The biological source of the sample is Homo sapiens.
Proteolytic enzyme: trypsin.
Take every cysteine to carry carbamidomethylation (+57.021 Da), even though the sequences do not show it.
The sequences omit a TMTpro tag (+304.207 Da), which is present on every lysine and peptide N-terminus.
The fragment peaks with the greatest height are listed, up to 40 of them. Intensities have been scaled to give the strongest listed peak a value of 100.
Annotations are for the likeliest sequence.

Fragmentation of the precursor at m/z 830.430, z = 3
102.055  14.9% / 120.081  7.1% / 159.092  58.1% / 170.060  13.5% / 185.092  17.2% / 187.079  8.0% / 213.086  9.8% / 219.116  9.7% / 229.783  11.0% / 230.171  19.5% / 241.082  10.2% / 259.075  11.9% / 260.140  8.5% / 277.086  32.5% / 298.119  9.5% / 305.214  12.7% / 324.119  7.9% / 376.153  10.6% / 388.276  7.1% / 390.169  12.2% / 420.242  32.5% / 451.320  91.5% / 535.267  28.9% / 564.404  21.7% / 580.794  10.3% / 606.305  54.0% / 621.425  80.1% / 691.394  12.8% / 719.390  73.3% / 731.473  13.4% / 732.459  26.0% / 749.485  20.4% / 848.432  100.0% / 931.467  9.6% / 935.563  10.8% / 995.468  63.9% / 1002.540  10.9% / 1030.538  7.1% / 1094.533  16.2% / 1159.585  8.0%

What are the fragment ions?
451.320 [y1] | 564.404 [y2] | 621.425 [y3] | 749.485 [y4] | 935.563 [y5] | 420.242 [b1] | 535.267 [b2] | 606.305 [b3] | 719.390 [b4] | 848.432 [b5] | 995.468 [b6] | 1094.533 [b7] | 731.473 [y4-H2O] | 732.459 [y4-NH3] | 931.467 [b6-CH4SO] | 1030.538 [b7-CH4SO] | 1159.585 [b8-CH4SO] | 691.394 [a4] | 259.075 [internal-EM[Oxidation]-H2O] | 277.086 [internal-EM[Oxidation]] | 376.153 [internal-EM[Oxidation]V] | 390.169 [internal-LEM[Oxidation]] | 102.055 [immonium E] | 159.092 [immonium W] | 305.214 [intact tag]

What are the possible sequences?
{"N[Deamidated]DALEM[Oxidation]VEETTWQGLK": "99%"}

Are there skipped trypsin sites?
Zero missed sites.

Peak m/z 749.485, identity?
The peak at m/z 749.485 is y4: the last 4 residues (QGLK), charge 1+.